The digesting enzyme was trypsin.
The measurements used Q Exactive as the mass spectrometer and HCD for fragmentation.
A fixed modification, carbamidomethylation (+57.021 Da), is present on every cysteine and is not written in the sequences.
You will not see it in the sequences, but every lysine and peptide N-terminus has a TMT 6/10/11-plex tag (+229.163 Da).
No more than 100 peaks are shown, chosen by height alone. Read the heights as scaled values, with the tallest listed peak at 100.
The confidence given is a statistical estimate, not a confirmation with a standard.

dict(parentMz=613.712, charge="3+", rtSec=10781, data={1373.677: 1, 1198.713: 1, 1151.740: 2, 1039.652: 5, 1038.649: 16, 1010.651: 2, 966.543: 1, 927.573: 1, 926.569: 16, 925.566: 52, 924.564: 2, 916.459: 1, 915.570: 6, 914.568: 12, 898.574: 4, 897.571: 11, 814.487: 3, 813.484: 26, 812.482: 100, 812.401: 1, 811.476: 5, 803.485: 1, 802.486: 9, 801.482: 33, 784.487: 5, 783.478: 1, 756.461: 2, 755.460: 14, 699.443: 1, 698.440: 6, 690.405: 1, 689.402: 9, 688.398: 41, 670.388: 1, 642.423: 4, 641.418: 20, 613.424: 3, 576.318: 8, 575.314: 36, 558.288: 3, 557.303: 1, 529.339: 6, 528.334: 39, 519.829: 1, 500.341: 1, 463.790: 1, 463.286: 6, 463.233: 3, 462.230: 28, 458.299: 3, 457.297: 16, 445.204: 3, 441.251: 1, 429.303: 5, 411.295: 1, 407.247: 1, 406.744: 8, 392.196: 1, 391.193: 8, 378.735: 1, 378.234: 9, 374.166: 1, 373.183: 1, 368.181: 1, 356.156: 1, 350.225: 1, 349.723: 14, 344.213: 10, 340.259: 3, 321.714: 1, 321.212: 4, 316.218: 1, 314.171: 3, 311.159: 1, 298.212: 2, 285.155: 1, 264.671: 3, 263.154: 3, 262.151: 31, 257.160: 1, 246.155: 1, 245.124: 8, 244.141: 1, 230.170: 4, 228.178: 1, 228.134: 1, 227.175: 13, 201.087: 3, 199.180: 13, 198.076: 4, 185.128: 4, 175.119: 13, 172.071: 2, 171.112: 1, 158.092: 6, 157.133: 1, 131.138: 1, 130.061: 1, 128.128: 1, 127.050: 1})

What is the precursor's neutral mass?
1838.114 Da = 3 × (m/z − 1.00728).

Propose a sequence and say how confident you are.
NLALGGGLLLLLAESR (very strong)

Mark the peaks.
128.128 [reporter], 131.138 [reporter], 157.133 [internal LA-CO], 158.092 [y(1)-NH3+], 171.112 [internal LG], 172.071 [internal GGG], 175.119 [y(1)+], 185.128 [internal LA], 199.180 [internal LL-CO], 201.087 [internal AE], 227.175 [internal LL], 228.134 [internal LGG], 228.178 [internal LL iso1], 230.170 [whole tag], 244.141 [y(2)-H2O+], 245.124 [y(2)-NH3+], 262.151 [y(2)+], 263.154 [y(2)+ iso1], 285.155 [internal LGGG], 298.212 [internal LAL], 314.171 [internal LAE], 316.218 [a(1)+], 340.259 [internal LLL], 344.213 [b(1)+], 373.183 [y(3)-H2O+], 374.166 [y(3)-NH3+], 391.193 [y(3)+], 392.196 [y(3)+ iso1], 411.295 [internal LLLA], 429.303 [a(2)+], 445.204 [y(4)-NH3+], 457.297 [b(2)+], 458.299 [b(2)+ iso1], 462.230 [y(4)+], 463.233 [y(4)+ iso1], 500.341 [a(3)+], 528.334 [b(3)+], 529.339 [b(3)+ iso1], 557.303 [y(5)-H2O+], 558.288 [y(5)-NH3+], 575.314 [y(5)+], 576.318 [y(5)+ iso1], 613.424 [a(4)+], 641.418 [b(4)+], 642.423 [b(4)+ iso1], 670.388 [y(6)-H2O+], 688.398 [y(6)+], 689.402 [y(6)+ iso1], 690.405 [y(6)+ iso2], 698.440 [b(5)+], 699.443 [b(5)+ iso1], 755.460 [b(6)+], 756.461 [b(6)+ iso1], 783.478 [y(7)-H2O+], 784.487 [a(7)+], 801.482 [y(7)+], 802.486 [y(7)+ iso1], 803.485 [y(7)+ iso2], 812.482 [b(7)+], 813.484 [b(7)+ iso1], 814.487 [b(7)+ iso2], 897.571 [a(8)+], 898.574 [a(8)+ iso1], 914.568 [y(8)+], 915.570 [y(8)+ iso1], 925.566 [b(8)+], 926.569 [b(8)+ iso1], 927.573 [b(8)+ iso2], 1010.651 [a(9)+], 1038.649 [b(9)+], 1039.652 [b(9)+ iso1], 1151.740 [b(10)+], 1198.713 [y(12)+]